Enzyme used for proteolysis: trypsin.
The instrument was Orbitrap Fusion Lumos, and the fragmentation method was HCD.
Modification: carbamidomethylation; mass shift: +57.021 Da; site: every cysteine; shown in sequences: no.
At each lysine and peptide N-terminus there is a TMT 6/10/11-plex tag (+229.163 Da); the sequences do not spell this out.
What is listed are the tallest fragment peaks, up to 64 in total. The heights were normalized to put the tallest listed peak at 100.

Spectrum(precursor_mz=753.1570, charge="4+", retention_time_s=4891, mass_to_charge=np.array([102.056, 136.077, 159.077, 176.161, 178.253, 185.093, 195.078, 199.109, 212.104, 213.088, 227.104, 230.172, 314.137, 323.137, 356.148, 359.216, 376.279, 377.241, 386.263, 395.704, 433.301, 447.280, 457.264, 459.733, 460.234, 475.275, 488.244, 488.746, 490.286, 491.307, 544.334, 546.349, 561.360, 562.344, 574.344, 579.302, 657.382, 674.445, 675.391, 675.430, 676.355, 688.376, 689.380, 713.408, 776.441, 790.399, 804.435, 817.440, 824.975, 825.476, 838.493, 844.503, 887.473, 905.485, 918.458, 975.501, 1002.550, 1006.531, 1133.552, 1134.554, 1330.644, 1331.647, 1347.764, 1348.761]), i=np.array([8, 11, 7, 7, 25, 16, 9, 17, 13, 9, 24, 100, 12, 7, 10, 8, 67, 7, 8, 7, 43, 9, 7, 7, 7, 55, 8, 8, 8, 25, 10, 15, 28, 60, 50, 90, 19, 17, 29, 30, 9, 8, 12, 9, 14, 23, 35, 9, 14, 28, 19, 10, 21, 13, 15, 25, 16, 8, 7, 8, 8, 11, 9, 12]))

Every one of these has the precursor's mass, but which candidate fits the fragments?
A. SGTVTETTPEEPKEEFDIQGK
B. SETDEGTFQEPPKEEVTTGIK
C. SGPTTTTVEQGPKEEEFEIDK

Choice A, SGTVTETTPEEPKEEFDIQGK.

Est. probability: 99%
Annotated peaks:
mz,ion
102.056,E immonium
230.172,cleaved tag
356.148,PEE internal
376.279,y1
433.301,y2
447.280,a3
457.264,b3-18
475.275,b3
544.334,y3-17
546.349,a4
561.360,y3
574.344,b4
657.382,b5-18
674.445,y4
675.391,b5
713.408,EEPK internal
776.441,y9^2
804.435,b6
824.975,y10^2
825.476,y10^2+i
887.473,b7-18
905.485,b7
975.501,PKEEFD internal
1002.550,y13^2
1006.531,b8